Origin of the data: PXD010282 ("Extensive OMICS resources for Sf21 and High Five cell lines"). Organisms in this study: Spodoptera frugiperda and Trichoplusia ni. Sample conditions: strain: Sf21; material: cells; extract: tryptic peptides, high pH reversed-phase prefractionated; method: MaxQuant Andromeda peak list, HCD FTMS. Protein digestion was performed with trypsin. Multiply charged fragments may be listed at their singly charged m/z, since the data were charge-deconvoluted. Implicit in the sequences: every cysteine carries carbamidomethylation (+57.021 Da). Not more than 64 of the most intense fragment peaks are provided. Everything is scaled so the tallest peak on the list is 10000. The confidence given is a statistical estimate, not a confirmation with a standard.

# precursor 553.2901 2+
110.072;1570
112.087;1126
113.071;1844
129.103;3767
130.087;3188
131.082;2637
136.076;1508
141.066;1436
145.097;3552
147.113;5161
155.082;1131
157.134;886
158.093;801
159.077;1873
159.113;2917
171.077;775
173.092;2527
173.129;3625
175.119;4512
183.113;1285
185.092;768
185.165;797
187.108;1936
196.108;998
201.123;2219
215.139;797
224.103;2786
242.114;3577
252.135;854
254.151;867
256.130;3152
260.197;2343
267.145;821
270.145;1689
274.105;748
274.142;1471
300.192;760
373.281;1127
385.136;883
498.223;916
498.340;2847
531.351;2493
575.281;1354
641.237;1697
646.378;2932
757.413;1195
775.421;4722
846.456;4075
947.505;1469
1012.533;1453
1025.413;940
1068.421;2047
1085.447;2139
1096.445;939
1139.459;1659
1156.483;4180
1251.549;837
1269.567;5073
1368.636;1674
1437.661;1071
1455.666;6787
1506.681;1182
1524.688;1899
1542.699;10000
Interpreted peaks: [(129.10, "y1-18"), (130.09, "y1-17"), (131.08, "a2"), (141.07, "b2-18"), (147.11, "y1"), (159.08, "b2"), (242.11, "b3-18"), (256.13, "internal TTA-18"), (260.20, "y2"), (274.11, "internal DGT"), (274.14, "internal TTA"), (373.28, "y3"), (531.35, "y5"), (646.38, "y6"), (757.41, "y7-18"), (775.42, "y7"), (846.46, "y8"), (947.51, "y9")]
Putative peptide: GTTAEDGTLIK
Posterior probability: 99%
Modifications: none; Calculated mass: 1104.5663 Da; Bonds covered: 8 of 10; Observed mass: 1104.566 Da; Order not fixed by the main ion series: G1-T2, G7-T8